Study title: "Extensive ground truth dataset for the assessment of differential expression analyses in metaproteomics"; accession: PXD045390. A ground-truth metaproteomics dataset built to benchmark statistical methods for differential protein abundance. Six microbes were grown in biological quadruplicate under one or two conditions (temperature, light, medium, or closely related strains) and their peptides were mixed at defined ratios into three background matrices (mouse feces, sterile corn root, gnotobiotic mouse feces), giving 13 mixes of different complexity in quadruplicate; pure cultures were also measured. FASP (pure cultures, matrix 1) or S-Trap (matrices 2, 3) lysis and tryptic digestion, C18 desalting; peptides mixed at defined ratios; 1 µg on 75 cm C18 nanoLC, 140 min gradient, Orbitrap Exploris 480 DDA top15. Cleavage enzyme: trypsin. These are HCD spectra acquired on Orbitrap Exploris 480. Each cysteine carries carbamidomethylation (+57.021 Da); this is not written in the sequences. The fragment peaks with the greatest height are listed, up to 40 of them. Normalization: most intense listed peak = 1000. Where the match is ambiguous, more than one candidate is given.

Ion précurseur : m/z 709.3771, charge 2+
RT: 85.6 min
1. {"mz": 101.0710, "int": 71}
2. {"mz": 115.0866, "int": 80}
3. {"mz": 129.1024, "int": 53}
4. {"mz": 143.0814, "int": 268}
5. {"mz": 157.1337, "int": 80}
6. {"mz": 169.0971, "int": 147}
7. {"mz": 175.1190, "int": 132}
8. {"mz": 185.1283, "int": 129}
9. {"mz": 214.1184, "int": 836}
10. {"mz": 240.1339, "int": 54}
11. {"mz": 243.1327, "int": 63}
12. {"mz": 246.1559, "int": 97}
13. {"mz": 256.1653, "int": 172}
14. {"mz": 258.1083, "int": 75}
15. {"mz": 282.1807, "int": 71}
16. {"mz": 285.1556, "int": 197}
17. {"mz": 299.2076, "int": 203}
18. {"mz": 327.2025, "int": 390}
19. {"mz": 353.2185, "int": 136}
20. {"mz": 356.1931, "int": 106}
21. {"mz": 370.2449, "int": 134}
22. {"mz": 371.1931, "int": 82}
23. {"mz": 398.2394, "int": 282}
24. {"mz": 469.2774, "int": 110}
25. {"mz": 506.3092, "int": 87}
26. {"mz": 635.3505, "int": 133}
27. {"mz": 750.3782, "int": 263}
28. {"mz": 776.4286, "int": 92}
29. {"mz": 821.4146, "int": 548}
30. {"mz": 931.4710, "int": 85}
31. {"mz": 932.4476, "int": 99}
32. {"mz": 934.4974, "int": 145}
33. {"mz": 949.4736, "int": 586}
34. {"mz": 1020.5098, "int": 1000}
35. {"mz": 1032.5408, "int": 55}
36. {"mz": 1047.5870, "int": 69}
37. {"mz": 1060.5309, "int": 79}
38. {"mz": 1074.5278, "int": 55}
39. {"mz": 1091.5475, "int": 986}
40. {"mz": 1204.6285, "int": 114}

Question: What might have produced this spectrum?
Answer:
1. AAALAAQADEFIAR (prob. 99%)

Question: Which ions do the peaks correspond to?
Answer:
101.0710 imm. Q
115.0866 a2
143.0814 b2
157.1337 internal-AL-CO
175.1190 y1
185.1283 internal-AL
214.1184 b3
246.1559 y2
256.1653 internal-AAL
299.2076 a4
327.2025 b4
370.2449 a5
398.2394 b5
469.2774 b6
506.3092 y4
635.3505 y5
750.3782 y6
821.4146 y7
931.4710 y8-H2O
932.4476 y8-NH3
949.4736 y8
1020.5098 y9
1074.5278 y10-NH3
1091.5475 y10
1204.6285 y11

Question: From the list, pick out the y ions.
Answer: y1, y2, y4, y5, y6, y7, y8, y9, y10 and y11.

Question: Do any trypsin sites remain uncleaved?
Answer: No site was missed.